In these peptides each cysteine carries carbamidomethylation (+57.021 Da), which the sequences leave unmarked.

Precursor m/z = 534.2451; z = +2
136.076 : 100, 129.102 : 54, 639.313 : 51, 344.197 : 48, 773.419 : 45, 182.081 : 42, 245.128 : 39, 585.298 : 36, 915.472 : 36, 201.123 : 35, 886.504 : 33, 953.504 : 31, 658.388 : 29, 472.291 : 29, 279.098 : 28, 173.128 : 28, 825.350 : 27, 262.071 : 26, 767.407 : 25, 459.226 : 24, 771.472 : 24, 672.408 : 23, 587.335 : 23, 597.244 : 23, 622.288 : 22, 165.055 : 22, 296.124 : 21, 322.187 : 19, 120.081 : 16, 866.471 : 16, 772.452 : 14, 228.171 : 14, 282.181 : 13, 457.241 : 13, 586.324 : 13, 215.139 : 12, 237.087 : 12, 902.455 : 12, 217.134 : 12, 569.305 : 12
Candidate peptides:
* EIDICDFR (prob. 90%)
Calculated monoisotopic mass: 1066.4753 Da | Matched intensity: 9% | Backbone bonds with an ion: 3 of 7 | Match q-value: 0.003 | Precursor neutral mass: 1066.476 Da | Order not fixed by the main ion series: E1-I2, D3-I4, C5-D6, F7-R8
Annotation:
ion	m/z
y6	825.350
y4	597.244
y2	322.187
F immonium	120.081
a2	215.139

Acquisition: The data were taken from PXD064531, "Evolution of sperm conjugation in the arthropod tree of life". The sample: organism: Cuerna striata; material: spermatostyles (pooled from several males); extract: SDS-PAGE gel slice, in-gel tryptic digest; fraction: gel slice 4. Digestion was done with trypsin. MS/MS acquired on Orbitrap Fusion Lumos.